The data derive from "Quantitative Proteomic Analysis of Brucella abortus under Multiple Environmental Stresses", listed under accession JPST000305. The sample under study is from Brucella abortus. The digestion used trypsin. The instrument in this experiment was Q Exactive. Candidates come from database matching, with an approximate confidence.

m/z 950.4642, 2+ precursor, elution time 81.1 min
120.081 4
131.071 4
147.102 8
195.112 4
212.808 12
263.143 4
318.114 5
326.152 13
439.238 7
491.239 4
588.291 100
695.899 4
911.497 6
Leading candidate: GEMFGPGNAQLPLPPMLM [fairly high, 90%]
PTMs: none | Elemental formula: C85H134N20O23S3 | Theoretical neutral mass: 1898.9093 Da | Mass error: +2.4 ppm | Bonds covered: 5 of 17 | Source protein: 3-hydroxydecanoyl-[acyl-carrier-protein] dehydratase (fabA, Q57A93) | Location: 19-36 | Taxon: Brucella abortus | Precursor neutral mass: 1898.914 Da | Stretches of unproven order: G1-M3, F4-Q10, L11-L13, P15-M16, L17-M18
Labelled peaks: 120.081 -> imm F; 195.112 -> internal PP; 263.143 -> y2; 318.114 -> b3; 326.152 -> internal PPM; 439.238 -> internal LPPM; 491.239 -> y4; 588.291 -> y5; 911.497 -> y8